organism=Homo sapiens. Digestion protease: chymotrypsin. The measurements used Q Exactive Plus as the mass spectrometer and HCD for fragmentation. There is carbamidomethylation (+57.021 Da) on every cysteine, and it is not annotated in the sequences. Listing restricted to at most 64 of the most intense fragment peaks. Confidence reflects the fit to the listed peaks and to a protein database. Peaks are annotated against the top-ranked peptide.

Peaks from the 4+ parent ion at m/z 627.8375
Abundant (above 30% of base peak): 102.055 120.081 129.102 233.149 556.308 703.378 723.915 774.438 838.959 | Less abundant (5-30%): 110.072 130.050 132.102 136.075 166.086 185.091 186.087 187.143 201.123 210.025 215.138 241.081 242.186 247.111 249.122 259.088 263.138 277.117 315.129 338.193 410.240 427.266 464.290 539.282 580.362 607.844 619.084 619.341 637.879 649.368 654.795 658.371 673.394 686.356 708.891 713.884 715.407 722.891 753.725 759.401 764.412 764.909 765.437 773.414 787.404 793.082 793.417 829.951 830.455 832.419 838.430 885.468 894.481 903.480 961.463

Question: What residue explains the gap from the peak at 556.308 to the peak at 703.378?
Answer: Measured gap 147.070 versus residue mass 147.068: a match to phenylalanine (F).

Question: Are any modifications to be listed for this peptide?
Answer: Modifications to report: none.

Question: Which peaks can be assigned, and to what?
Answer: y1 +L at 132.102, y2 +T at 233.149, y10^2 at 580.362, y11^2 +D at 637.879, y12^2 +A at 673.394, y13^2 +T at 723.915, y14^2 +T at 774.438, y15^2 +E at 838.959, y16^2 +E at 903.480, b2 +KL at 242.186, b4 +GQ at 427.266, b5 +E at 556.308, b6 +F at 703.378, b7 +E at 832.419, b8 +E at 961.463, b20^3 at 759.401, b21^3 +T at 793.082, y2-18 at 215.138, y13-17^2 at 715.407, y14-18^2 at 765.437, y15-18^2 at 829.951, y15-17^2 at 830.455, y16-18^2 at 894.481, b4-17 at 410.240, b5-17 at 539.282, b6-17 at 686.356, internal GQ at 186.087, internal SI at 201.123, internal EF-28 at 249.122, internal EF at 277.117, internal GQE at 315.129, Imm-E at 102.055, Imm-F at 120.081, b21^3 13C at 793.417

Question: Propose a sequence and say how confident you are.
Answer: KLGQEFEETTADNRKTKSIVTL
Posterior probability: 99%
Alternative assignments: none found

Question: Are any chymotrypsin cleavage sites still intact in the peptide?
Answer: 2: after L2 and F6.